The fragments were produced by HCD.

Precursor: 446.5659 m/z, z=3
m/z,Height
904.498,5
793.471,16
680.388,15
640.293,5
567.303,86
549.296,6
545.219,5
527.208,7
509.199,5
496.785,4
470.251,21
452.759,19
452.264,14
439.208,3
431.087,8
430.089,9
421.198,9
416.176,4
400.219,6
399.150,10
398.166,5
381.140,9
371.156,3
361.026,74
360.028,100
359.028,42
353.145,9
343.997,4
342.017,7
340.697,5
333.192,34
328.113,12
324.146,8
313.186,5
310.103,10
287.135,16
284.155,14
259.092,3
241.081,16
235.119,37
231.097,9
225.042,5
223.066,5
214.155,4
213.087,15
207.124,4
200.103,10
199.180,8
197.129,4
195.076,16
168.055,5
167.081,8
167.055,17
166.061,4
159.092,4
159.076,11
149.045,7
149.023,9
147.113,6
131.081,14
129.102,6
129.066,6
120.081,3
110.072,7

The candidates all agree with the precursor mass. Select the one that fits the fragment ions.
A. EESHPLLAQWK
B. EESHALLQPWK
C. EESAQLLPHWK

Option C.

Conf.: high, 99%
Explained peaks:
567.303	y4
333.192	y2
470.251	y3
452.759	y7-NH3++
241.081	b2-H2O
793.471	y6
287.135	internal SAQ
680.388	y5
284.155	y4++
328.113	b3-H2O
399.150	b4-H2O
231.097	a2
421.198	internal PHW
527.208	b5-H2O
110.072	immonium H
549.296	y4-H2O
400.219	internal SAQL
129.102	y1-H2O
147.113	y1
545.219	b5
904.498	y7-NH3
340.697	y5++
640.293	b6-H2O
313.186	internal AQL
496.785	y8++
159.092	immonium W
416.176	internal ESAQ
259.092	b2